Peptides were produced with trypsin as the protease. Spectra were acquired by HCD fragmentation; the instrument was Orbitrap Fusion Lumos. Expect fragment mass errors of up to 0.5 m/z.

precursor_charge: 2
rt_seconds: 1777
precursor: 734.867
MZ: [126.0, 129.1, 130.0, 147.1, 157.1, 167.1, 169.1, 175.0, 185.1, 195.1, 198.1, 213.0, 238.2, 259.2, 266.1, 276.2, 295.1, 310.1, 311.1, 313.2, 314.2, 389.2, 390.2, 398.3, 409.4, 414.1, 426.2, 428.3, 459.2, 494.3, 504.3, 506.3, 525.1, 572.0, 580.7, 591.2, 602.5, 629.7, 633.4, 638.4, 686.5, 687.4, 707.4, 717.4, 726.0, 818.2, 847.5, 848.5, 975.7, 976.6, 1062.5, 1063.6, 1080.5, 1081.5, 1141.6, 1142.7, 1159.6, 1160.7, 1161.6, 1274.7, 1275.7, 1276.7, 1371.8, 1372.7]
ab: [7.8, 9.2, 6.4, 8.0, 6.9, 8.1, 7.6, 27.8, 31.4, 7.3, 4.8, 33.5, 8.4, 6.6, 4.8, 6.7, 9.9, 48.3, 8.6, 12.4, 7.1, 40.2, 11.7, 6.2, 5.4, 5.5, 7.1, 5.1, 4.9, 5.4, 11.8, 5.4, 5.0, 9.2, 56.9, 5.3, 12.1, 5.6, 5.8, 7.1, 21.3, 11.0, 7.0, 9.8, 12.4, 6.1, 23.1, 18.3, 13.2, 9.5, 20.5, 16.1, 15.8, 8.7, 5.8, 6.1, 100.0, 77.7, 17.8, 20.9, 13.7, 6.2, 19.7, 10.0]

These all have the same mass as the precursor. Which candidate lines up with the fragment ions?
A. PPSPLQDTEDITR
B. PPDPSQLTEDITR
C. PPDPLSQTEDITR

PPDPSQLTEDITR (B). Per candidate, the matched b and y ions number 10 for A, 17 for B and 14 for C.

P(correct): 99%
Matched peaks: 157.1 y(1)-H2O+; 167.1 a(2)+; 175.0 y(1)+; 195.1 b(2)+; 259.2 y(2)-NH3+; 276.2 y(2)+; 310.1 b(3)+; 389.2 y(3)+; 390.2 y(3)+ M+1; 494.3 b(5)+; 504.3 y(4)+; 580.7 y(10)++; 633.4 y(5)+; 686.5 y(12)++; 707.4 a(7)+; 717.4 b(7)-H2O+ or y(6)-NH3+; 726.0 precursor-H2O++; 847.5 y(7)+; 975.7 y(8)+; 976.6 y(8)+ M+1; 1062.5 y(9)+; 1063.6 y(9)+ M+1; 1080.5 b(10)+; 1081.5 b(10)+ M+1; 1141.6 y(10)-H2O+; 1142.7 y(10)-NH3+; 1159.6 y(10)+; 1160.7 y(10)+ M+1; 1274.7 y(11)+; 1275.7 y(11)+ M+1; 1371.8 y(12)+; 1372.7 y(12)+ M+1